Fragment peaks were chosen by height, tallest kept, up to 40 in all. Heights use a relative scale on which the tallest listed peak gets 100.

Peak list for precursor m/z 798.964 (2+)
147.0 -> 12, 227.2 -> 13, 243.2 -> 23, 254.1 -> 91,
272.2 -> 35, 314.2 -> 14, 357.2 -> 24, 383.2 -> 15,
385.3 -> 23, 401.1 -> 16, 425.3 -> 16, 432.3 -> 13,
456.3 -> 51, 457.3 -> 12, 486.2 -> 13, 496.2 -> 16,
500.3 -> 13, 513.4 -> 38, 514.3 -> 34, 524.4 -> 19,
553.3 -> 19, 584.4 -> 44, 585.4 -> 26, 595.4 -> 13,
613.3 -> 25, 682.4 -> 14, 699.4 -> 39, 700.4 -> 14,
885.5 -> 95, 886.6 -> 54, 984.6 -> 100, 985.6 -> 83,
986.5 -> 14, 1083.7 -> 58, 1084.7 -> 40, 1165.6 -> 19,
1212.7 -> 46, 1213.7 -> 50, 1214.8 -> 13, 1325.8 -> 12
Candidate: ASLLEVVSVDAGPIVK
Confidence: very high, 99%
Modified residues: none
Intensity explained: 65%
Bond coverage: 10 of 15
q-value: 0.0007
Measured neutral mass: 1595.913 Da
Peptide ends: one end was not made by the enzyme
Residues the ladder does not order: A1-L3, S8-V9, P13-V15
Annotated peaks: y1 147.0, b3-H2O 254.1, b3 272.2, a4 357.2, b4 385.3, y4 456.3, y4 13C 457.3, a5 486.2, b5-H2O or y5-NH3 496.2, y5 513.4, y6 584.4, b6-H2O 595.4, b6 613.3, y7-NH3 682.4, y7 699.4, y7 13C 700.4, y9 885.5, y9 13C 886.6, y10 984.6, y11 1083.7, y12 1212.7, y13 1325.8

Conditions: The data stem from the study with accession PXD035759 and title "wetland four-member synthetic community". Sample conditions: organism: Ruminiclostridium cellulolyticum + Desulfovibrio vulgaris + Methanospirillum hungatei + Methanosaeta concilii; strain: H10 + Hildenborough + JF-1 + GP6; material: cells (quad-culture cell pellet); medium: modified VM medium with 10 g/L cellulose. The proteins underwent trypsin digestion. Instrument and fragmentation method: LTQ Orbitrap Elite, HCD. Expect fragment mass errors of up to 0.5 m/z.